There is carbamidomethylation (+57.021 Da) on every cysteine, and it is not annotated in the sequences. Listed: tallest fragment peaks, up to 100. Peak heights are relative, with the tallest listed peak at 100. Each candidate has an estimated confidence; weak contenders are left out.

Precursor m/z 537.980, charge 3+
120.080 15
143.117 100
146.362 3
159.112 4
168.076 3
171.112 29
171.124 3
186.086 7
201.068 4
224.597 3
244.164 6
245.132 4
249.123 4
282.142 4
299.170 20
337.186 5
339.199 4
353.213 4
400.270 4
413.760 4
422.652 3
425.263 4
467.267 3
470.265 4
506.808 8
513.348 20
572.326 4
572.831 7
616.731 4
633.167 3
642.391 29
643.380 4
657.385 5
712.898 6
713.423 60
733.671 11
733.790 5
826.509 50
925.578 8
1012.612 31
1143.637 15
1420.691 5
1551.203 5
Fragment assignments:
* 244.164 = y2 +PK
* 400.270 = y3 +R
* 513.348 = y4 +I
* 642.391 = y5 +E
* 713.423 = y6 +A
* 826.509 = y7 +L
* 413.760 = y7²⁺
* 925.578 = y8 +V
* 1012.612 = y9 +S
* 506.808 = y9²⁺
* 1143.637 = y10 +M
* 572.326 = y10²⁺
* 657.385 = y12²⁺ +GL
* 171.112 = b2 +GL
* 299.170 = b3 +Q
* 712.898 = y13-NH3²⁺
* 282.142 = b3-NH3
* 143.117 = a2
* 186.086 = internal QG
* 245.132 = internal LM
Likeliest peptide: GLQGLMSVLAEIRPK
Estimated confidence: 99%
Bonds covered: 11 of 14
Protein's organism: Homo sapiens
Measured neutral mass: 1610.918 Da
Residues whose order the peaks leave open: G1-L2, G4-L5, P14-K15

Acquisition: Source organism: Homo sapiens. The sample: strain: HCA2-hTert; material: primary fibroblasts; genotype: wild type; treatment: heavy SILAC labeling (13C6 Arg, 13C6 Lys); time: 4 days of labeling; medium: SILAC MEM with 15% dialyzed FBS; setting: confluent quiescent culture; fraction: 8. The spectra were recorded with HCD fragmentation.